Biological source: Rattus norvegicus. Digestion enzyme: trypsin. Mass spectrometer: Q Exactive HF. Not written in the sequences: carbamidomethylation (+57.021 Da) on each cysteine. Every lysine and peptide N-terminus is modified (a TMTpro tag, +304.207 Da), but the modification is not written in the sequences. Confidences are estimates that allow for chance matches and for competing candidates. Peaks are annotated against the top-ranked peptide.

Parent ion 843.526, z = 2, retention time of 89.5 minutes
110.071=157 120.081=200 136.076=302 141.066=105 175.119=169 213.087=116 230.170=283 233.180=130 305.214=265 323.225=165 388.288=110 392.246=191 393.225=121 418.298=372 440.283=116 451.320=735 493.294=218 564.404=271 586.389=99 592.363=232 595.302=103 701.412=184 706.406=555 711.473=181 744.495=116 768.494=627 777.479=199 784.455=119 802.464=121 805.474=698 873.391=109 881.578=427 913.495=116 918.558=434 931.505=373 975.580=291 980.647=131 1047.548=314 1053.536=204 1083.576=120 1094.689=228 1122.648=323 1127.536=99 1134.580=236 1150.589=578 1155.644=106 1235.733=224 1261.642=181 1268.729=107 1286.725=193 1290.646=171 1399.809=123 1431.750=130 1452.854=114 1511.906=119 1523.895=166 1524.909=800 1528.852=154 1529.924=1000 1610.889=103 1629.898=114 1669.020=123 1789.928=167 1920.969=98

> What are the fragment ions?
ion	m/z
y1 +K	451.320
y2 +L	564.404
y3 +F	711.473
y4 +G	768.494
y5 +L	881.578
y6 +V	980.647
y7 +N	1094.689
b1 +S	392.246
b2 +T	493.294
b3 +V	592.363
b4 +N	706.406
b5 +V	805.474
b6 +L	918.558
b7 +G	975.580
b8 +F	1122.648
b9 +L	1235.733
a5	777.479
immonium F	120.081
whole tag	305.214

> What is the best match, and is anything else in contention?
STVNVLGFLK (confidence 99%)

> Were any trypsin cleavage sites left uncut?
Zero.